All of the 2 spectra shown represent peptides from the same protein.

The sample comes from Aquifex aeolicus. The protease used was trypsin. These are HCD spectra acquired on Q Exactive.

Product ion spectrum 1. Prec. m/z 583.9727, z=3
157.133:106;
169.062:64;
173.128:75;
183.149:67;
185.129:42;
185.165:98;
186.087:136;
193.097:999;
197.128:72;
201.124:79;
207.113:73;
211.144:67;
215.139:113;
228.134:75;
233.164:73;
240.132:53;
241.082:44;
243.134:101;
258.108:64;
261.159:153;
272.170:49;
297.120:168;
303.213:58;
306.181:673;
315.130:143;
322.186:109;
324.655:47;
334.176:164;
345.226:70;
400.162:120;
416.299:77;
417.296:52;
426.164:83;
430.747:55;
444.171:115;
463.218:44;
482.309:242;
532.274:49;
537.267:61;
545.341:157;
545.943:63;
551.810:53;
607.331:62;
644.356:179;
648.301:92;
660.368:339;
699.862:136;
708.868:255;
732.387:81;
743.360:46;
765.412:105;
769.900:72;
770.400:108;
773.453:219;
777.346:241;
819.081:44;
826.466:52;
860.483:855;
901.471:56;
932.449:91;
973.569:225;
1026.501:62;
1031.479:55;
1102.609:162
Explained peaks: 193.10 [a1] | 860.48 [y7] | 306.18 [a2] | 660.37 [y5] | 708.87 [y12++] | 777.35 [b6] | 973.57 [y8] | 773.45 [y6] | 644.36 [y11++] | 297.12 [int(EGQ-H2O)] | 334.18 [b2] | 1102.61 [y9] | 545.34 [y4] | 315.13 [int(EGQ)] | 699.86 [y12-H2O++] | 186.09 [int(GQ)] | 444.17 [int(EGQE)] | 215.14 [int(LE-CO)] | 765.41 [y13++] | 243.13 [int(LE)] | 648.30 [b5] | 201.12 [int(IS)] | 416.30 [y3] | 173.13 [int(IS-CO)] | 258.11 [int(QE)] | 607.33 [y10-NH3++] | 303.21 [y2] | 430.75 [y7++] | 551.81 [y9++] | 463.22 [b3]
First choice: [Carbamidomethyl]-YLEGQEISIDELRK (85%) / other (15%)

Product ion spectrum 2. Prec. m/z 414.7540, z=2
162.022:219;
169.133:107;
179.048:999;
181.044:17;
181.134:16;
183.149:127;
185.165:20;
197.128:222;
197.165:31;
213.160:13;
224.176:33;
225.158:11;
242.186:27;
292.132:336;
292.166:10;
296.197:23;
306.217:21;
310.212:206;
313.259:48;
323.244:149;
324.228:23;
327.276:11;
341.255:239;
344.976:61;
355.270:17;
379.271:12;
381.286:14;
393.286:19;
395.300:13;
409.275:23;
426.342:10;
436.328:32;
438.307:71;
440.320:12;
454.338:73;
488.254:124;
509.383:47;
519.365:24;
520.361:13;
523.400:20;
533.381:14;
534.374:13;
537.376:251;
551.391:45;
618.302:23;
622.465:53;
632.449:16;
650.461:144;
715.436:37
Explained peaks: 179.05 [y1] | 292.13 [y2] | 537.38 [b5] | 341.26 [b3] | 197.13 [int(VP)] | 310.21 [int(LVP)] | 323.24 [b3-H2O] | 650.46 [b6] | 488.25 [y4] | 169.13 [int(VP-CO)] | 438.31 [b4] | 622.47 [a6] | 313.26 [a3] | 509.38 [a5] | 224.18 [b2-H2O] | 242.19 [b2] | 519.37 [b5-H2O] | 324.23 [b3-NH3] | 296.20 [int(VPV)] | 185.17 [int(LV-CO)] | 632.45 [b6-H2O] | 213.16 [int(LV)] | 225.16 [b2-NH3]
First choice: KLVPVLC[Carbamidomethyl] (95%)

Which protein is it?
Elongation factor G (fusA, O66428).

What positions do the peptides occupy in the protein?
YLEGQEISIDELRK (234-247), KLVPVLC (257-263).

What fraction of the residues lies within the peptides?
3% of the protein: 21 of 699 residues.